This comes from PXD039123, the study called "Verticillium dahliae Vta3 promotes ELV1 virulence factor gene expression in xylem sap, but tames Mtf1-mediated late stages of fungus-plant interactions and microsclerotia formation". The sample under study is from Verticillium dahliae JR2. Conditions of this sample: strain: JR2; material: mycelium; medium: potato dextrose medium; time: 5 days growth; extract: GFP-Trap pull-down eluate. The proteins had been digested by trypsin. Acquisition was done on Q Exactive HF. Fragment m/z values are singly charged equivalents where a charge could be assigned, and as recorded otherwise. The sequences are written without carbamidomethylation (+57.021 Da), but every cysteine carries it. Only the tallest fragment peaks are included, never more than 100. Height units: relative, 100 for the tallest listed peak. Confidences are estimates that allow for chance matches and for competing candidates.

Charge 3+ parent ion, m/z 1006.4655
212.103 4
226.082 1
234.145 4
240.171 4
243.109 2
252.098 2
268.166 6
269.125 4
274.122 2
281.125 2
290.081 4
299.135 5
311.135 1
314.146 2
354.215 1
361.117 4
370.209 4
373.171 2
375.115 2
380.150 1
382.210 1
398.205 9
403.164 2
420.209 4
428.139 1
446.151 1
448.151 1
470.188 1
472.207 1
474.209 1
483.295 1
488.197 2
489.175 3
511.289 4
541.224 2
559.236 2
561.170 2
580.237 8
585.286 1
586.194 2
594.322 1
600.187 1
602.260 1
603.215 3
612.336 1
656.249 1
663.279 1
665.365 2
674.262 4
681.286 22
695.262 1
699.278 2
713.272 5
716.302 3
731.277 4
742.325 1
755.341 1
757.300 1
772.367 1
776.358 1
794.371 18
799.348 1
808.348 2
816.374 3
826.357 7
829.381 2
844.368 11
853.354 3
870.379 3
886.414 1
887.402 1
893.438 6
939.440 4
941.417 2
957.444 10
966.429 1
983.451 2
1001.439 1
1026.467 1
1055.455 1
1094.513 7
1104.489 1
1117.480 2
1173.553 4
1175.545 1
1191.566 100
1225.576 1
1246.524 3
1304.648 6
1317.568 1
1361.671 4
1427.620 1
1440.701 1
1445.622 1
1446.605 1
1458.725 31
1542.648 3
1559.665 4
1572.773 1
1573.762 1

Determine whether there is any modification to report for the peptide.
No, none.

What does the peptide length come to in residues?
29 amino acid residues.

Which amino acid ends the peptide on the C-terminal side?
The residue is lysine (K).

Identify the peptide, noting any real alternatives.
LSGDDADGLLCEAQNPGLPSNVITCGESK (prob. 99%)

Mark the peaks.
1191.566 → y11+
1458.725 → y14+
681.286 → y6+
794.371 → y7+
844.368 → b9+
957.444 → b10+
398.205 → int(PSNV)
580.237 → y5+
826.357 → b9-H2O+
1094.513 → y10+
1304.648 → y12+
268.166 → int(PGL)
893.438 → y8+
713.272 → b8-H2O+
299.135 → int(PSN)
420.209 → y4+
212.103 → int(NP)
939.440 → b10-H2O+
1173.553 → y11-H2O+
511.289 → int(PSNVI)
290.081 → int(CE)
269.125 → int(NPG)
731.277 → b8+
234.145 → y2+
361.117 → int(CEA)
1361.671 → y13+
674.262 → b7+
1559.665 → b15+
1246.524 → b12+
489.175 → int(CEAQ)
816.374 → a9+
1542.648 → b15-NH3+
243.109 → int(QN)
403.164 → int(LCE)
541.224 → b6-H2O+
559.236 → b6+
1117.480 → b11+
488.197 → b5+
281.125 → int(PSN-H2O)
274.122 → int(LC)
373.171 → b4+
375.115 → int(SGDD)
314.146 → int(AQN)
1445.622 → b14+
656.249 → b7-H2O+
1317.568 → b13+
448.151 → int(TCGE)
382.210 → int(NPGL)
1440.701 → y14-H2O+
470.188 → b5-H2O+
1427.620 → b14-H2O+
1572.773 → y15+
776.358 → y7-H2O+
663.279 → y6-H2O+
612.336 → int(PSNVIT)

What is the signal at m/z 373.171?
The peak at m/z 373.171 is b4+: the first 4 residues (LSGD), charge 1+.

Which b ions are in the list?
b4, b5, b6, b7, b8, b9, b10, b11, b12, b13, b14 and b15.

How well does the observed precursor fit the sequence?
m/z calculated: 1006.4657. Resulting error: -0.2 ppm.

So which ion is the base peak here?
Ion y11+ is the peak at m/z 1191.566: the last 11 residues (PSNVITCGESK), charge 1+.